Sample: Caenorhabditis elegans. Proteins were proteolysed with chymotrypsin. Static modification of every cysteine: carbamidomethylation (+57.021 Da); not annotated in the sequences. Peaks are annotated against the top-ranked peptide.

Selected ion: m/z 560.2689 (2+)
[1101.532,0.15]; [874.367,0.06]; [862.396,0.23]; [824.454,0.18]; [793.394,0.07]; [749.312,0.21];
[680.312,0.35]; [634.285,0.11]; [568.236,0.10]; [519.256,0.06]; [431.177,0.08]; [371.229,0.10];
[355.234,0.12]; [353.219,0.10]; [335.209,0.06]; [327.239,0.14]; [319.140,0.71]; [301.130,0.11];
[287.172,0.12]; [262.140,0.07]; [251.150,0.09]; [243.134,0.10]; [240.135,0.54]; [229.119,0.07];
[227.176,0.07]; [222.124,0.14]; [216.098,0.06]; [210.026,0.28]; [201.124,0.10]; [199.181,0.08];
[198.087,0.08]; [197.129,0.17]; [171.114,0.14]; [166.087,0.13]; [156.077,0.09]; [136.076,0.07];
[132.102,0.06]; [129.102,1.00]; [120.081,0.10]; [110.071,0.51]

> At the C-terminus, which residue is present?
Tyrosine, written Y.

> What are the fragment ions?
y2 319.140
y4 519.256
y5 634.285
y6 749.312
y7 862.396
b3 371.229
y2-H2O 301.130
b2-H2O 240.135
b3-H2O 353.219
int. IDDS 431.177
imm(H) 110.071
imm(Y) 136.076

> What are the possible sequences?
1. EKIDDSIHY: confident, 99%

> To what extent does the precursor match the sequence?
The theoretical value, m/z 560.2695, yields a relative error of -1.0 ppm.

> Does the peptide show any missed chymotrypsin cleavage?
Missed cleavages: none.